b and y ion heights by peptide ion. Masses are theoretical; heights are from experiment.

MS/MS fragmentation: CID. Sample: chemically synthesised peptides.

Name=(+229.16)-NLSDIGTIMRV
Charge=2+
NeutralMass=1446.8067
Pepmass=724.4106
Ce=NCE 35
(344.21, 10%) (b1)
(405.23, 1%) (y3)
(457.30, 8%) (b2)
(518.31, 2%) (y4)
(544.33, 5%) (b3)
(619.36, 1%) (y5)
(659.36, 100%) (b4)
(665.87, 36%) (b10++)
(676.38, 13%) (y6)
(772.44, 8%) (b5)
(789.47, 91%) (y7)
(829.46, 4%) (b6)
(904.49, 4%) (y8)
(930.51, 8%) (b7)
(991.52, 11%) (y9)
(1043.59, 5%) (b8)
(1104.61, 7%) (y10)
(1174.63, 4%) (b9)

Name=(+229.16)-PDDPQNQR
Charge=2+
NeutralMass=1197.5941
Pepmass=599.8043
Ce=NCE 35
(442.25, 14%) (b2)
(545.28, 1%) (y4)
(557.28, 95%) (b3)
(642.33, 100%) (y5)
(757.36, 8%) (y6)
(782.39, 2%) (b5)
(896.43, 1%) (b6)
(1024.49, 2%) (b7)

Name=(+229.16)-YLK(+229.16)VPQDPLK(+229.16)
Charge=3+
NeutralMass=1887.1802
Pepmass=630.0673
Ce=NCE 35
(376.28, 6%) (y1)
(393.23, 1%) (b1)
(432.29, 10%) (b3++)
(463.78, 1%) (y6++)
(481.83, 20%) (b4++)
(489.36, 1%) (y2)
(506.32, 1%) (b2)
(586.41, 51%) (y3)
(594.38, 7%) (b6++)
(651.89, 100%) (b7++)
(701.44, 3%) (y4)
(748.48, 3%) (y9++)
(756.96, 2%) (b9++)
(829.50, 2%) (y5)
(863.58, 1%) (b3)
(926.55, 8%) (y6)
(962.64, 3%) (b4)

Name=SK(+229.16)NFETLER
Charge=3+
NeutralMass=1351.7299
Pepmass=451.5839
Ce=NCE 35
(175.12, 14%) (y1)
(209.13, 2%) (y3++)
(223.15, 4%) (b2++)
(259.65, 4%) (y4++)
(280.17, 9%) (b3++)
(304.16, 16%) (y2)
(353.71, 54%) (b4++)
(397.71, 25%) (y6++)
(417.25, 40%) (y3)
(418.23, 86%) (b5++)
(445.30, 100%) (b2)
(454.73, 1%) (y7++)
(468.75, 13%) (b6++)
(518.29, 88%) (y4)
(525.30, 11%) (b7++)
(559.34, 42%) (b3)
(589.82, 8%) (b8++)
(633.36, 3%) (y8++)
(647.34, 97%) (y5)
(706.41, 4%) (b4)
(794.40, 8%) (y6)
(908.45, 1%) (y7)